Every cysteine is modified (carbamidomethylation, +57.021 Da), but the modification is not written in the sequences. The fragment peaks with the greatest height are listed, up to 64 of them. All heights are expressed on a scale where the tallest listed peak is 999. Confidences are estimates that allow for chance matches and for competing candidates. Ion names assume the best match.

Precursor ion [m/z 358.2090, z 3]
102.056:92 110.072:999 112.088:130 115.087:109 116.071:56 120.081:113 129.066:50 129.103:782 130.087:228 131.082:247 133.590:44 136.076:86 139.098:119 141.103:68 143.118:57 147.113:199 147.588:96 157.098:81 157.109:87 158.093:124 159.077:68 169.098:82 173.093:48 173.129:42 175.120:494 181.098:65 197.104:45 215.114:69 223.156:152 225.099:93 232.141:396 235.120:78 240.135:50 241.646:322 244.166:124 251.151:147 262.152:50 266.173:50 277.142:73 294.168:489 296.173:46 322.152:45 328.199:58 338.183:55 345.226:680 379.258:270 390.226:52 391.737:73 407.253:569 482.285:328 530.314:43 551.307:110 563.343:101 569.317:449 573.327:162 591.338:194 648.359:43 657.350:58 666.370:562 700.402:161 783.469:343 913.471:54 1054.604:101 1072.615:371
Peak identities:
- immonium H, 110.07
- immonium R-17, 112.09
- b2(2+), 147.59
- y1-18, 157.11
- y1-17, 158.09
- y1, 175.12
- SH-28 internal, 197.10
- y2-17, 215.11
- HL-28 internal, 223.16
- SH internal, 225.10
- y2, 232.14
- y4(2+), 241.65
- HL internal, 251.15
- a2, 266.17
- b2-17, 277.14
- b2, 294.17
- b5(2+), 296.17
- PSH internal, 322.15
- y3-17, 328.20
- SHI internal, 338.18
- y3, 345.23
- a3, 379.26
- y7(2+), 390.23
- b3, 407.25
- y4, 482.29
- y5-18, 551.31
- a5, 563.34
- y5, 569.32
- b5-18, 573.33
- b5, 591.34
- y6-18, 648.36
- y6, 666.37
- precursor, 1072.62
Sequence: RHLPSHIGR
ID confidence: 99%
Monoisotopic mass: 1071.6050 Da
Intensity explained: 68%
Bonds covered: 7 of 8
Species: Mus musculus
Neutral mass: 1071.605 Da
Order taken from the database: R1-H2

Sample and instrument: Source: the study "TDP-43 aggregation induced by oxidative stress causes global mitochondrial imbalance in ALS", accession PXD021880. The analysed material came from Mus musculus. Enzymatic digestion was performed using trypsin. Tandem mass spectra were obtained on Q Exactive HF. Fragment peaks have been charge-reduced to 1+ wherever their charge could be determined.